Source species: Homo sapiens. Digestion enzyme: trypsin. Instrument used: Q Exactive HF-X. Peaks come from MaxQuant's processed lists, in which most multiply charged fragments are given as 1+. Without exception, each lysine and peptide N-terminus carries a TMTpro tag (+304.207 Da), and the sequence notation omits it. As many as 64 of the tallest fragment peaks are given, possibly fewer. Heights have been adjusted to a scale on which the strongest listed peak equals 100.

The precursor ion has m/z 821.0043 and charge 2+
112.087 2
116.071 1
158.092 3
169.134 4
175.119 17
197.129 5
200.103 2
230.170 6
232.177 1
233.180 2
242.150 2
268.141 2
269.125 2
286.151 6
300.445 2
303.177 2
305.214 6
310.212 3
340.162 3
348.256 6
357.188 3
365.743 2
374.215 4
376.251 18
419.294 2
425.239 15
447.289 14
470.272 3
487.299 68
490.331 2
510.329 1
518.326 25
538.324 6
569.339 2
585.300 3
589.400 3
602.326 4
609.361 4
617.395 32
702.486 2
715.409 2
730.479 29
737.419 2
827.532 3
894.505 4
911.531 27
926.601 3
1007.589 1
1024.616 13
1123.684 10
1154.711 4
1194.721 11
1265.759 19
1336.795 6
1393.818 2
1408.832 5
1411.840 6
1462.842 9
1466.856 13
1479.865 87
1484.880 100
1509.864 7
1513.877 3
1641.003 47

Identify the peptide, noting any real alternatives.
AAAVLPVLDLAQR
Chance of being right: 99%
Could also be: nothing close

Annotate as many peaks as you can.
y1 (175.12), y2 (303.18), y3 (374.22), y4 (487.30), y5 (602.33), y6 (715.41), y8 (911.53), y9 (1024.62), y10 (1123.68), y11 (1194.72), y12 (1265.76), b1 (376.25), b2 (447.29), b3 (518.33), b4 (617.40), b5 (730.48), b6 (827.53), b7 (926.60), b9 (1154.71), y1-NH3 (158.09), y2-NH3 (286.15), y3-NH3 (357.19), y4-NH3 (470.27), y5-NH3 (585.30), y8-NH3 (894.51), y9-NH3 (1007.59), a1 (348.26), a2 (419.29), a3 (490.33), a4 (589.40), a5 (702.49), precursor (1641.00), int(PV-CO) (169.13), int(PV) (197.13), int(AQ) (200.10), int(AAV) (242.15), int(VLP) (310.21), int(PVLD) (425.24), int(PVLDL) (538.32), int(PVLDLA) (609.36), imm R-NH3 (112.09), whole tag (305.21)

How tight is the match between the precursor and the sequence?
The deviation from the calculated m/z of 821.0046 is -0.3 ppm.

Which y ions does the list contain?
y1, y2, y3, y4, y5, y6, y8, y9, y10, y11 and y12.

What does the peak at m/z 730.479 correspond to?
m/z 730.479 = b5; the first 5 residues (AAAVL), charge 1+.